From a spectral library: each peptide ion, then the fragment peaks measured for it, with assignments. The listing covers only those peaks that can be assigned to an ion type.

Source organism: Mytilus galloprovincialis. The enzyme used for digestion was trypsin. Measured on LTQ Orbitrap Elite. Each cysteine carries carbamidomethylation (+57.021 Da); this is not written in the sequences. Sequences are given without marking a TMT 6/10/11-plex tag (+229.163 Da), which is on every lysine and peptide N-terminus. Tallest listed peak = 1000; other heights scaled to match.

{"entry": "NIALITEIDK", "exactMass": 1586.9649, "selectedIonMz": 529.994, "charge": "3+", "data": {"197.128": [74, "internal IT-H2O"], "203.102": [94, "internal TE-CO"], "213.085": [12, "internal TE-H2O"], "215.138": [39, "internal IT"], "230.169": [265, "whole tag"], "231.096": [57, "internal TE"], "316.217": [25, "a1"], "344.212": [245, "b1"], "376.275": [321, "y1"], "429.301": [142, "a2"], "457.296": [451, "b2"], "491.301": [481, "y2"], "500.338": [56, "a3"], "528.333": [1000, "b3"], "604.385": [297, "y3"], "613.423": [109, "a4"], "641.417": [795, "b4"], "715.416": [23, "y4-H2O"], "733.427": [85, "y4"], "754.500": [116, "b5"], "816.464": [18, "y5-H2O"], "834.476": [110, "y5"], "837.541": [103, "b6-H2O"], "855.545": [40, "b6"], "966.585": [21, "b7-H2O"], "984.589": [25, "b7"]}}
Conf.: 0.99

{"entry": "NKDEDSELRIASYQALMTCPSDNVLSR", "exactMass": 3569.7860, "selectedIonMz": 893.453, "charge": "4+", "data": {"101.070": [41, "Q immonium"], "104.052": [60, "M immonium"], "133.043": [108, "C(cam) immonium"], "136.075": [94, "Y immonium"], "175.119": [222, "y1"], "230.169": [295, "whole tag"], "245.124": [40, "y2-NH3"], "262.150": [75, "y2"], "300.117": [47, "internal PSD"], "329.144": [39, "internal DNV"], "344.212": [59, "b1"], "375.234": [112, "y3"], "408.751": [54, "b3++"], "414.162": [131, "internal PSDN"], "416.175": [49, "internal SDNV"], "474.302": [51, "y4"], "513.229": [63, "internal PSDNV"], "571.317": [39, "y5-NH3"], "588.345": [417, "y5"], "638.818": [39, "b7++"], "727.044": [38, "b15+++"], "727.384": [80, "b15+++ isotope"], "790.400": [273, "y7"], "816.497": [108, "b3"], "870.430": [76, "y8-NH3"], "887.456": [1000, "y8"], "1047.487": [348, "y9"], "1054.550": [67, "b14++"], "1060.559": [174, "b5"], "1090.068": [36, "b15++"], "1148.533": [521, "y10"], "1279.575": [282, "y11"], "1392.643": [104, "y12"], "1528.787": [183, "b9-NH3"], "2108.092": [499, "b14"], "2179.128": [327, "b15"], "2292.203": [286, "b16"]}}
Conf.: 0.99

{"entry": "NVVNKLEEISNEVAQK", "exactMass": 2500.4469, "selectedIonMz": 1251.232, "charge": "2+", "data": {"230.170": [1000, "whole tag"], "316.217": [54, "a1"], "331.125": [24, "internal SNE"], "344.213": [377, "b1"], "372.177": [24, "internal LEE"], "376.276": [204, "y1"], "415.286": [189, "a2"], "443.281": [315, "b2"], "487.307": [29, "y2-NH3"], "514.352": [36, "a3"], "542.350": [194, "b3"], "575.372": [257, "y3"], "656.392": [157, "b4"], "674.438": [82, "y4"], "917.523": [66, "y6"], "985.656": [135, "a5"], "1004.551": [97, "y7"], "1013.647": [262, "b5"], "1117.637": [47, "y8"], "1126.731": [128, "b6"], "1246.680": [58, "y9"], "1255.782": [135, "b7"], "1384.828": [154, "b8"], "1497.880": [79, "b9"], "1828.001": [76, "b12"]}}
Conf.: 0.99

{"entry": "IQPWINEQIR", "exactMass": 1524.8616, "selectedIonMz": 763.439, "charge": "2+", "data": {"101.070": [43, "Q immonium"], "158.092": [74, "y1-NH3"], "175.119": [239, "y1"], "230.170": [1000, "whole tag"], "271.177": [54, "y2-NH3"], "288.203": [36, "y2"], "315.259": [328, "a1"], "343.254": [359, "b1"], "357.177": [40, "internal INE"], "372.151": [55, "internal NEQ"], "397.223": [58, "internal PWI"], "399.234": [30, "y3-NH3"], "412.199": [39, "internal QPW"], "414.214": [28, "internal WIN"], "416.262": [93, "y3"], "443.318": [86, "a2"], "471.313": [429, "b2"], "485.235": [24, "internal INEQ"], "511.267": [41, "internal PWIN"], "545.303": [39, "y4"], "568.366": [34, "b3"], "640.309": [53, "internal PWINE"], "642.321": [73, "y5-NH3"], "659.347": [67, "y5"], "726.450": [156, "a4"], "754.445": [148, "b4"], "768.368": [42, "internal PWINEQ"], "772.431": [78, "y6"], "867.529": [39, "b5"], "958.508": [76, "y7"], "1038.536": [45, "y8-NH3"], "1055.563": [436, "y8"], "1166.597": [64, "y9-NH3"], "1183.620": [126, "y9"]}}
Conf.: 0.99

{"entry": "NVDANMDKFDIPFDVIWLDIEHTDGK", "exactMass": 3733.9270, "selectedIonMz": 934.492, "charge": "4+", "data": {"110.071": [323, "H immonium"], "159.092": [472, "W immonium"], "230.170": [577, "whole tag"], "344.213": [94, "b1"], "360.156": [442, "internal PFD"], "376.277": [128, "y1"], "415.197": [129, "internal WLD"], "433.297": [447, "y2"], "443.281": [134, "b2"], "459.225": [148, "internal PFDV"], "548.324": [473, "y3"], "558.310": [171, "b3"], "649.370": [524, "y4"], "743.387": [198, "b5"], "786.430": [217, "y5"], "861.450": [123, "b11++"], "897.456": [128, "y6-H2O"], "915.468": [244, "y6"], "989.450": [314, "b7"], "1608.809": [1000, "b10"], "2081.036": [719, "b14"]}}
Conf.: 0.99